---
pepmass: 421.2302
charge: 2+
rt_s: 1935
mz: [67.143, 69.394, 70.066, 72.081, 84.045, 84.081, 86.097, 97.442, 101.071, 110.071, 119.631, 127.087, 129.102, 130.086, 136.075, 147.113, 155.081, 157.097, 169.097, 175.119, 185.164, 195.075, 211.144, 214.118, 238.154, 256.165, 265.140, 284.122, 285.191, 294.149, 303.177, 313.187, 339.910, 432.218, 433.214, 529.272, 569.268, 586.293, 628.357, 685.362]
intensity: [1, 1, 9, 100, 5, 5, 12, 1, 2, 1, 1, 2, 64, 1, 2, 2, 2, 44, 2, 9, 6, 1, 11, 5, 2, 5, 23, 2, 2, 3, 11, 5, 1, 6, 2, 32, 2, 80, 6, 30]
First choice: GVVGPQ(+0.98)GAR
ID confidence: 0.99
Molecular formula: C35H60N12O12; Calculated mass: 840.4454 Da; Mass error: +0.6 ppm; Explained intensity: 86%; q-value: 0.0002; Protein match: Collagen alpha-2(I) chain (Col1a2, Q01149); Species: Mus musculus; Observed mass: 840.446 Da; Residues whose order the peaks leave open: G1-V2, G7-A8
Assigned peaks: {"72.081": "Imm-V", "586.293": "y6", "129.102": "a2", "157.097": "b2", "529.272": "y5", "685.362": "y7", "265.140": "y5^2", "303.177": "y3", "70.066": "Imm-P", "175.119": "y1", "432.218": "y4", "256.165": "b3", "313.187": "b4", "569.268": "y6-17", "284.122": "int. GPQ(+0.98)", "155.081": "int. GP", "285.191": "a4", "127.087": "int. GP-28", "238.154": "b3-18"}

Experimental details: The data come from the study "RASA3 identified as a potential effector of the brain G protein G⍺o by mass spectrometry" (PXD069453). The specimen is from Mus musculus. Recorded for this sample: material: whole brain lysate immunoprecipitate; treatment: anti-Gαo IP, GDP; dose: 100 µM nucleotide; extract: gel plug in-gel tryptic digest. For digestion, trypsin was used. Acquisition instrument: Q Exactive Plus.